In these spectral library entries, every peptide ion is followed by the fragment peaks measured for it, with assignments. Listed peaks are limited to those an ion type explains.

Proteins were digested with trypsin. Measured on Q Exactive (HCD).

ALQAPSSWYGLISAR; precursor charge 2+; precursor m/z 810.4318
(1236.638 100) y11|(313.187 49) b3|(1307.681 17) y12|(157.133 14) a2|(616.375 14) y6|
(185.128 14) b2|(779.442 13) y7|(200.103 12) internal-QA|(1052.547 11) y9|(333.187 11) y3|
(1139.593 10) y10|(175.119 9) y1|(384.219 7) b4|(242.150 7) internal-LQ|(136.076 6) imm Y
Match probability: 0.99

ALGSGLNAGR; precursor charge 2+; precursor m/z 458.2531
(157.134 100) a2|(86.096 66) imm L/I|(731.379 47) y8|(185.129 29) b2|(587.325 13) y6|
(417.220 11) y4|(674.356 8) y7|(242.150 6) b3|(303.176 5) y3|(714.357 5) y8-NH3|
(357.188 5) y8-H2O(2+)|(713.367 4) y8-H2O|(232.141 4) y2|(530.303 4) y5|(175.119 4) y1|
(145.060 3) internal-GS|(413.728 3) y9-H2O(2+)|(143.118 2) internal-LG-CO|(171.114 2) internal-LG|(117.066 2) internal-GS-CO|
(328.677 2) y7-H2O(2+)|(657.334 1) y7-NH3|(844.456 1) y9|(112.088 1) imm R-NH3
Match probability: 0.99

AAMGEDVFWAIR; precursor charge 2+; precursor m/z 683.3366
(104.053 100) imm M|(1092.551 64) y9|(692.391 57) y5|(120.081 55) imm F|(906.484 39) y7|
(175.120 35) y1|(545.321 34) y4|(791.460 33) y6|(359.242 24) y3|(115.087 23) a2|
(143.082 18) b2|(102.055 16) imm E|(189.070 15) internal-MG|(1035.533 14) y8|(1223.586 12) y10|
(318.112 10) internal-MGE|(288.203 9) y2|(159.092 8) imm W|(433.140 8) internal-MGED|(187.072 8) internal-GE|
(175.091 7) internal-AM-CO|(302.101 6) internal-GED|(203.086 5) internal-AM|(158.093 5) y1-NH3
Match probability: 0.99